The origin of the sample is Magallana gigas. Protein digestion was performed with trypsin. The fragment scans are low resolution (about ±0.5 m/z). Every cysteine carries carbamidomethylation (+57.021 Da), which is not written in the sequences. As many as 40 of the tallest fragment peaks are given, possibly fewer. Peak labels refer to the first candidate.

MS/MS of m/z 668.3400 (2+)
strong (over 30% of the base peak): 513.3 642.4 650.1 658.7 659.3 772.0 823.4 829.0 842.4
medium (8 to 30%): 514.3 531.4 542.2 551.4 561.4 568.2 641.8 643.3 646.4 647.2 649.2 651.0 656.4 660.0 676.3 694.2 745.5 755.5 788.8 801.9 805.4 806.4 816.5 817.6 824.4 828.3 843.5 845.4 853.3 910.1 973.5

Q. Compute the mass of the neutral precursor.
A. Neutral mass = 2 × (m/z − 1.00728) = 1334.665 Da.

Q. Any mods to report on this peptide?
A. Negative.

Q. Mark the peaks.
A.
y4	513.3
y5 +E	642.4
y6 +L	755.5
y7 +S	842.4
y8 +M	973.5
y9^2 +Q	551.4
b6	694.2
b7 +E	823.4
b6-H2O	676.3
b7-H2O	805.4
precursor-H2O^2	659.3
y4 13C	514.3
y5 13C	643.3
b7-H2O 13C	806.4
b7 13C	824.4
y7 13C	843.5

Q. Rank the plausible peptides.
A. SFQMSLEPLQR
Confidence: 0.99

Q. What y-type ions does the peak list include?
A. y4, y5, y6, y7, y8 and y9.